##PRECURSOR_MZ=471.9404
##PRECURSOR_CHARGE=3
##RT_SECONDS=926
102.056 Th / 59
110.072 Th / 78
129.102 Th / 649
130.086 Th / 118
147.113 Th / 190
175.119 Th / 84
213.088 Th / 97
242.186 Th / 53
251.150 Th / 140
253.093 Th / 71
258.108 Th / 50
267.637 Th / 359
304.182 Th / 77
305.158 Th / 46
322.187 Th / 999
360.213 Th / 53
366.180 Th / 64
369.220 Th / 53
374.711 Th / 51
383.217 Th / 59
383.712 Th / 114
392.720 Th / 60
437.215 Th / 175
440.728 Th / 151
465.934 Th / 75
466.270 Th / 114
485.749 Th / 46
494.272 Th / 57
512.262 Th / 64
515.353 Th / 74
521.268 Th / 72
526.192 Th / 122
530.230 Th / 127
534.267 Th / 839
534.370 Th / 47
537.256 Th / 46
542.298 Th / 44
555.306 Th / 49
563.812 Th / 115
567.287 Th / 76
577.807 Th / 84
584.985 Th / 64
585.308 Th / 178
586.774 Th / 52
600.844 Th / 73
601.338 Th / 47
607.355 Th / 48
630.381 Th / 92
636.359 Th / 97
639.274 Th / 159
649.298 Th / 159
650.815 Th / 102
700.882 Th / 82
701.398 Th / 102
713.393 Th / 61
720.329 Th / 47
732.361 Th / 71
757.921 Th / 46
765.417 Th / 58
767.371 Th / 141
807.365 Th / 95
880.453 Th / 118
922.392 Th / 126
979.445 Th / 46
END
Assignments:
147.113	y1 +K
515.353	y5
630.381	y6 +D
713.393	b6
392.720	b7²⁺ +A
485.749	b9²⁺ +DA
521.268	b10²⁺ +A
577.807	b11²⁺ +L
129.102	y1-H2O
130.086	y1-NH3
567.287	b5-H2O
383.712	b7-H2O²⁺
512.262	b10-H2O²⁺
102.056	a1
465.934	prec-H2O³⁺
466.270	prec-NH3³⁺
Ranked matches:
#1 EGRIEKADAALLK (confidence 99%)
Modifications: none
Formula: C61H108N18O20
Error: +0.5 ppm
Precursor neutral mass: 1412.799 Da
Likely interfering peptide: LKLHDSADPDFR (3+), giving y1 175.119, b2 242.186, y2 322.187, y3 437.215, y4 534.267, b5 607.355, y6 720.329, y7 807.365, b8 880.453, y8 922.392

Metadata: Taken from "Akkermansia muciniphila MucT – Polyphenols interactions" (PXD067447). In terms of species, the sample is from Akkermansia muciniphila ATCC BAA-835. Conditions of this sample: strain: MucT (ATCC BAA-835); material: cells; medium: basal medium; treatment: vehicle control; time: 21 h. Enzyme: trypsin. The measurements used Orbitrap Exploris 480 as the mass spectrometer and HCD for fragmentation.